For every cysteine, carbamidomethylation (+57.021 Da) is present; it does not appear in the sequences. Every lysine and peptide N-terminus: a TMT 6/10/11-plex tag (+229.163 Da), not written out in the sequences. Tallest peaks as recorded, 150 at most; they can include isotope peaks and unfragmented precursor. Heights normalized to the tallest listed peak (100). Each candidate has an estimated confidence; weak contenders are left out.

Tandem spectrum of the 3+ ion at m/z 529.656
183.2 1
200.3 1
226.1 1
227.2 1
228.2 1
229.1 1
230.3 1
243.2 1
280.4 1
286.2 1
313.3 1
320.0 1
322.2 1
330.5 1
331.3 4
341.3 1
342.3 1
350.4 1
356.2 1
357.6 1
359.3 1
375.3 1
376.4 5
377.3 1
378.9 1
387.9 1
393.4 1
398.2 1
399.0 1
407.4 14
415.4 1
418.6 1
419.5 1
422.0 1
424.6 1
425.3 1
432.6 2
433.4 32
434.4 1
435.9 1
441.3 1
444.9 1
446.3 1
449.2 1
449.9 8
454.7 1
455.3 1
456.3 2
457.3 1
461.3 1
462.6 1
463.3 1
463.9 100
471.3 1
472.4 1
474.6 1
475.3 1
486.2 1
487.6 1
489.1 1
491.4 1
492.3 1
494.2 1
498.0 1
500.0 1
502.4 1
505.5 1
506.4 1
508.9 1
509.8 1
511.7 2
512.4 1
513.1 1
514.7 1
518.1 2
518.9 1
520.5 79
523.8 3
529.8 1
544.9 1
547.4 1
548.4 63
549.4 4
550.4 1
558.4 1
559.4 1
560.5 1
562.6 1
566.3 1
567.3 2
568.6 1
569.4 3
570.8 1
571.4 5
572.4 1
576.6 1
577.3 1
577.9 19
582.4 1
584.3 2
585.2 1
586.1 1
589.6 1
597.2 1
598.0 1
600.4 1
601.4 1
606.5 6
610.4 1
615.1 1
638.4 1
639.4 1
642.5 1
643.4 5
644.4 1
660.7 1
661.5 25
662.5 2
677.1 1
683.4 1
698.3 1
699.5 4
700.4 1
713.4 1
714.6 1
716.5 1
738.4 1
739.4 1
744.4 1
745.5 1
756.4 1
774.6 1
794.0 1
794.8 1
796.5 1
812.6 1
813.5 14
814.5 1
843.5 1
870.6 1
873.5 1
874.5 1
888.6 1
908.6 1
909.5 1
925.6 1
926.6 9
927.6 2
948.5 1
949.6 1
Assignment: ELVQNLLDGK
Assignment confidence: very high
Chemical formula: C65[13C]8H125N15[15N]2O21 | Calculated monoisotopic mass: 1585.9445 Da | Explained intensity: 83% | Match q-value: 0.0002 | Species: Homo sapiens | Measured neutral mass: 1585.946 Da | Residues the ladder does not order: E1-V3
Matched peaks: y1 (376.4); y1 13C (377.3); b5^2 (407.4); y2 (433.4); y2 13C (434.4); b6^2 (463.9); b7^2 (520.5); precursor-H2O^3 (523.8); y3 (548.4); b3 (571.4); b3 13C (572.4); b8^2 (577.9); y4-H2O (643.4); y4-H2O 13C (644.4); y4 (661.5); y4 13C (662.5); b4 (699.5); b4 13C (700.4); b5 (813.5); b5 13C (814.5); b6 (926.6); b6 13C (927.6)

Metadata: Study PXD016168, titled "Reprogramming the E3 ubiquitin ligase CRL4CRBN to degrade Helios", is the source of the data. The sample originates from Homo sapiens. The sample: run type: fraction series; strain: Jurkat; material: cells; health: T-cell acute lymphoblastic leukemia cell line; time: 4 hours; tmt channels: vehicle (DMSO) x3, ALV1 1 µM, ALV2 1 µM; fraction: 23. Digestion protease: trypsin. The measurements used Orbitrap Fusion Lumos as the mass spectrometer and CID for fragmentation. Low-resolution MS/MS; allow 0.5 m/z on fragment masses.